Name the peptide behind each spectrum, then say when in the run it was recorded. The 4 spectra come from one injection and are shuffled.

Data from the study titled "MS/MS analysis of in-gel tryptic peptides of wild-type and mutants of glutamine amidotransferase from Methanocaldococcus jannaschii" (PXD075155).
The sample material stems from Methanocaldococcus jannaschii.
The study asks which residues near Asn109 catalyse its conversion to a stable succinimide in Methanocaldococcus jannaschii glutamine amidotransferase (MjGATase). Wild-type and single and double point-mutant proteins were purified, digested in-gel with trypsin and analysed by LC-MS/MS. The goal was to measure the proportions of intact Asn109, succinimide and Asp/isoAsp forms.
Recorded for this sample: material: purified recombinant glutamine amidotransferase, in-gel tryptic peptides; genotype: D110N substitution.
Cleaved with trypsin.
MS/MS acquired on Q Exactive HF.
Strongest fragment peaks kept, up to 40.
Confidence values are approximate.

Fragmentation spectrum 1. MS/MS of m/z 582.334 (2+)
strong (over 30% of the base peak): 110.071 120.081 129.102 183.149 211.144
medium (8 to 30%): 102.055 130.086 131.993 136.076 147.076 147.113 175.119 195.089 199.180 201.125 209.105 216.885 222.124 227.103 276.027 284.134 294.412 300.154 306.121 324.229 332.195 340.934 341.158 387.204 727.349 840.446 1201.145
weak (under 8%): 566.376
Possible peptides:
1. LPILGICLGHQ [secure, 99%]
Annotation: y(1) (147.076), y(2) (284.134), y(3) (341.158), y(7) (727.349), y(8) (840.446), b(2) (211.144), b(3) (324.229), a(2) (183.149), GH internal (195.089), LGIC internal (387.204), Imm-H (110.071)
RT: 78.9 min

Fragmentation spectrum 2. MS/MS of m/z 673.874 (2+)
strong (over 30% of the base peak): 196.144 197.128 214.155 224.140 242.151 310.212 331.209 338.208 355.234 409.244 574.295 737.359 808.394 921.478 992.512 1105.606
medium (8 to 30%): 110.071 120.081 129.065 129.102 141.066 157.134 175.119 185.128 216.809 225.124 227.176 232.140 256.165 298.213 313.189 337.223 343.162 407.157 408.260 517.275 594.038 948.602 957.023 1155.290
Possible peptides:
1. QLIALAYGGEVGR [secure, 99%]
Annotation: y(1) (175.119), y(2) (232.140), y(3) (331.209), y(5) (517.275), y(6) (574.295), y(7) (737.359), y(8) (808.394), y(9) (921.478), y(10) (992.512), y(11) (1105.606), b(2) (242.151), b(3) (355.234), b(2)-H2O (224.140), b(2)-NH3 (225.124), b(3)-H2O (337.223), b(3)-NH3 (338.208), b(4)-H2O (408.260), b(4)-NH3 (409.244), a(2) (214.155), IA-CO internal (157.134), IA internal (185.128), LI internal (227.176), ALA internal (256.165), LIA internal (298.213), GGEV internal (343.162), YGGE internal (407.157)
RT: 65.9 min

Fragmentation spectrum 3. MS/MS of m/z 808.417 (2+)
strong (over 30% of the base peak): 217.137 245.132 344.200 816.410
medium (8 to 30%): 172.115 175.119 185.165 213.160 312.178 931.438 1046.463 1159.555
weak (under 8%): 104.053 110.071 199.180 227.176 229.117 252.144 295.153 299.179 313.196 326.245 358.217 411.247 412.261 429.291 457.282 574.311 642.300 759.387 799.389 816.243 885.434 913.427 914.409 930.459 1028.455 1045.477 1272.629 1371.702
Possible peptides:
1. MIVILDN(deam)GGQYVHR [secure, 99%]
Annotation: y(1) (175.119), y(2) (312.178), y(3) (411.247), y(4) (574.311), y(6) (759.387), y(7) (816.410), y(8) (931.438), y(9) (1046.463), y(10) (1159.555), y(11) (1272.629), y(12) (1371.702), b(2) (245.132), b(3) (344.200), b(4) (457.282), y(2)-NH3 (295.153), y(7)-NH3 (799.389), y(8)-NH3 (914.409), y(9)-H2O (1028.455), a(2) (217.137), a(4) (429.291), IV-CO internal (185.165), IL-CO internal (199.180), IV internal (213.160), IL internal (227.176), LD internal (229.117), IVI internal (326.245), Imm-M (104.053), Imm-H (110.071)
RT: 63.3 min

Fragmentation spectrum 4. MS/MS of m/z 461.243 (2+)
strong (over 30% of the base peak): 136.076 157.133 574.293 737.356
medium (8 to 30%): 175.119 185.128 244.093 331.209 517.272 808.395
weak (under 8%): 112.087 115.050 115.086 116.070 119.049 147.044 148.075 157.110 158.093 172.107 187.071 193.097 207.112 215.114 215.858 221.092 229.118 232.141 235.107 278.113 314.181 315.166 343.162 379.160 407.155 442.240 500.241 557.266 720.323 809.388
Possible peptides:
1. LAYGGEVGR [secure, 99%]
Annotation: y(1) (175.119), y(2) (232.141), y(3) (331.209), y(5) (517.272), y(6) (574.293), y(7) (737.356), y(8) (808.395), b(2) (185.128), y(1)-NH3 (158.093), y(2)-NH3 (215.114), y(3)-NH3 (314.181), y(4)-H2O (442.240), y(5)-NH3 (500.241), y(6)-NH3 (557.266), y(7)-NH3 (720.323), a(2) (157.133), GG internal (115.050), GE internal (187.071), YG-CO internal (193.097), AY-CO internal (207.112), YG internal (221.092), EV internal (229.118), AY internal (235.107), GGE internal (244.093), YGG internal (278.113), GGEV internal (343.162), YGGE internal (407.155), Imm-R-NH3 (112.087), Imm-Y (136.076)
RT: 24.1 min